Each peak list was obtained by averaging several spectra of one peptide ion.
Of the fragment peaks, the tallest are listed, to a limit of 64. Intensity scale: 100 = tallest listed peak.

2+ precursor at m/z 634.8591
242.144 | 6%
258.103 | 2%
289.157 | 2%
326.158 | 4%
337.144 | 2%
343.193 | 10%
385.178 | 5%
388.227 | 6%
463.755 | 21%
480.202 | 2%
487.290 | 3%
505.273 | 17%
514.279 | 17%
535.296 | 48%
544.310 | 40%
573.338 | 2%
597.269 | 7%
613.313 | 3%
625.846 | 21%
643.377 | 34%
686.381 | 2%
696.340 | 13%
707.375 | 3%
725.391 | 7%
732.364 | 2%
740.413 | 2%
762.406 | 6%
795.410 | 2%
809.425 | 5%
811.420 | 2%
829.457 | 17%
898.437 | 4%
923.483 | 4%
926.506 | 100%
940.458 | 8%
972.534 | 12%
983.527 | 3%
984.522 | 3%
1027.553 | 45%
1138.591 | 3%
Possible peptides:
1. LQTPWVGVVNR | 99%
Theoretical neutral mass: 1267.7037 Da
Share of listed intensity explained: 72%
Cleavages seen: 8 of 10
Interpreted peaks:
- y8, 926.506
- y9, 1027.553
- y5, 544.310
- y6, 643.377
- y8^2+, 463.755
- prec-18^2+, 625.846
- y7, 829.457
- y9^2+, 514.279
- y9-18^2+, 505.273
- b3, 343.193
- b6, 725.391
- b2, 242.144
- y3, 388.227
- internal TPW, 385.178
- y10-17, 1138.591
- y4, 487.290
- b6-18, 707.375
- y2, 289.157

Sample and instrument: Taxon: Zea mays. Fragmentation = CID.